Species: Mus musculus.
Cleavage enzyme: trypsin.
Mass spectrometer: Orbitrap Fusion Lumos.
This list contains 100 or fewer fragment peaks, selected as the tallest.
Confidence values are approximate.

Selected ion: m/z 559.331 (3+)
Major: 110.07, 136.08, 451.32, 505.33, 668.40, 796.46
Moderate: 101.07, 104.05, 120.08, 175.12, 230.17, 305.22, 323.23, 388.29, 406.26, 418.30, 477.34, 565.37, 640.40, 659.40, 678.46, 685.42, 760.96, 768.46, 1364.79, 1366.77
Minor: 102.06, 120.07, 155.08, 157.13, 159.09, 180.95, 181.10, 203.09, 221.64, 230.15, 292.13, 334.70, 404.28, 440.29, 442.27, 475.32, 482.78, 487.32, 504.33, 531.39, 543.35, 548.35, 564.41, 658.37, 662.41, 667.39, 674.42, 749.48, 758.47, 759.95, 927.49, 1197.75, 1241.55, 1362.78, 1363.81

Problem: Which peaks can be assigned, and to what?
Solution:
b2 505.33
Y immonium 136.08
b4 796.46
b3 668.40
y1 451.32
y2 565.37
M immonium 104.05
cleaved tag 305.22
Q immonium 101.07
b1 406.26
y3 678.46
a2 477.34
a3 640.40
a4 768.46
y4 749.48
y2-NH3 548.35
b2-H2O 487.32
int MA 203.09
int YQ 292.13
b5 927.49

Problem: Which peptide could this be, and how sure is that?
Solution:
* [TMTpro]-TVYQMALNK[TMTpro] - high, 99%

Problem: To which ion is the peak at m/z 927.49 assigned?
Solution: At m/z 927.49 the ion is b5, which denotes the first 5 residues (TVYQM), charge 1+.